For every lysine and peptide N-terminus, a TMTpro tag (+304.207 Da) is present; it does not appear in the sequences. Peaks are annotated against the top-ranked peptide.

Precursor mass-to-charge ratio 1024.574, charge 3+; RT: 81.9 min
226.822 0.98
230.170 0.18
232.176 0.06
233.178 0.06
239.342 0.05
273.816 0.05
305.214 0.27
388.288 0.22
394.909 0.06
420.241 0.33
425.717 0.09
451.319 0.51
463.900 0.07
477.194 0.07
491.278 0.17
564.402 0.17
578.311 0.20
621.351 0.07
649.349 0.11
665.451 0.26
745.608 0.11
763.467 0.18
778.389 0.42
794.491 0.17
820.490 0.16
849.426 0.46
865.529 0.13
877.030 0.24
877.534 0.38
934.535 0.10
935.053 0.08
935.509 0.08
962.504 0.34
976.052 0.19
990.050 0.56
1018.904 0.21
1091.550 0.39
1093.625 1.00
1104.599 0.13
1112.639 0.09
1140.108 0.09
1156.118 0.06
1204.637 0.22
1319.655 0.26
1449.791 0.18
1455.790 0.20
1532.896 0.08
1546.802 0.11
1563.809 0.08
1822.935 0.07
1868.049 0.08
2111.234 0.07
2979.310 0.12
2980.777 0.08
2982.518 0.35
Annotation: intact tag 305.21, b1 420.24, y1 451.32, b2 491.28, y2 564.40, b3 578.31, a4 621.35, b4 649.35, y3 665.45, y8++ 763.47, b5 778.39, y4 794.49, y9++ 820.49, b6 849.43, y5 865.53, y10++ 877.03, y10++ isotope 877.53, y11++ 934.54, b7 962.50, b13++ 990.05, prec-NH3+++ 1018.90, b8 1091.55, y7 1093.63, b9 1204.64, b10 1319.66, b12 1546.80
Candidate: DASAEAIEIDLNKPMAETLK
Estimated probability: 99%
Modified residues: only the fixed ones | Elemental formula: C116[13C]21H230N26[15N]6O43S | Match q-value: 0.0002 | Measured neutral mass: 3070.700 Da | Order not shown by the fragments: P14-M15

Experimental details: The sample is from Bdellovibrio bacteriovorus HD100. Sample details: strain: HD100 and K-12 MG1655; material: cell pellet; genotype: wild type; medium: Ca/HEPES buffer. enzyme=trypsin. Mass spectrometer used: Orbitrap Fusion Lumos.